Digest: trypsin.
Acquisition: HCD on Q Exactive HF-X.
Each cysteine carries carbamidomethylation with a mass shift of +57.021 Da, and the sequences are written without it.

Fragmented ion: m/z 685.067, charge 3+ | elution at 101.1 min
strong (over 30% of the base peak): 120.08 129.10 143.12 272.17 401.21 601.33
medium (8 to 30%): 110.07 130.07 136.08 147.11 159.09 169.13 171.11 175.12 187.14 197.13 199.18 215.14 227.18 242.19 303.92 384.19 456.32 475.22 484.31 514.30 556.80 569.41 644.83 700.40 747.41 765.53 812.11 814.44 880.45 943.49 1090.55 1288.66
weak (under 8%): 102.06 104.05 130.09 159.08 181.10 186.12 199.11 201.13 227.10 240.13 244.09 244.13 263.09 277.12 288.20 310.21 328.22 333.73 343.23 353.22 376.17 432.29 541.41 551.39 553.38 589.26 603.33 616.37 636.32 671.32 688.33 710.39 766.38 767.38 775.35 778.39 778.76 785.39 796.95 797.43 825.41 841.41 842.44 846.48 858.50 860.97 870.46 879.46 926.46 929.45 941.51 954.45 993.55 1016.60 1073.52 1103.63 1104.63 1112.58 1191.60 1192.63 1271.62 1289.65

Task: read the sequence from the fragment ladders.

Given a precursor m/z of 685.067 and a charge of 3+, the neutral mass equals 2052.179 Da.

y ladder as read from the C-terminus, with water plus a proton (19.018) as the base:
y1 175.12: +156.10 = R
y3 401.21: +226.09 = a gap (could be E + P, in either order)
y4 514.30: +113.09 = L/I
y5 601.33: +87.03 = S
y6 700.40: +99.07 = V
y7 814.44: +114.04 = N
y8 943.49: +129.05 = E
y9 1090.55: +147.06 = F
y10 1191.60: +101.05 = T
y11 1288.66: +97.06 = P
Between the last y ion and the whole peptide (MH+): 764.53 = a gap of unknown composition

b series | from N-terminus | start H+ (1.007):
b2 242.19: +241.18 = a gap (could be K + L/I, in either order)
b3 343.23: +101.04 = T
b4 456.32: +113.09 = L/I
b5 569.41: +113.09 = L/I
b7 765.53: +196.12 = a gap (could be P + V, in either order)

Putting the steps together: [241.18]TLL[196.12]PTFENVSL[226.09]R. This is not a full sequence. Mass does not tell L from I, so L stands for either.

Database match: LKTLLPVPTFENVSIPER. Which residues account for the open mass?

- LK: calculated 241.179, observed 241.18
- PV: calculated 196.121, observed 196.12
- PE: calculated 226.095, observed 226.09
Whole peptide: calculated 2052.162 Da, measured 2052.179.

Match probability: 0.99
Fragment ions: 601.33: y5, 401.21: y3, 120.08: F immonium, 814.44: y7, 765.53: b7, 569.41: b5, 175.12: y1, 644.83: y11 2+, 700.40: y6, 514.30: y4, 943.49: y8, 1288.66: y11, 1090.55: y9, 456.32: b4, 242.19: b2, 475.22: internal PTFE, 384.19: y3-NH3, 328.22: internal TLL, 589.26: internal PTFEN, 688.33: internal PTFENV, 636.32: y11-NH3 2+, 551.39: b5-H2O, 343.23: b3, 926.46: y8-NH3, 1191.60: y10, 1271.62: y11-NH3, 102.06: E immonium, 1073.52: y9-NH3, 333.73: b6 2+, 541.41: a5, 310.21: internal LPV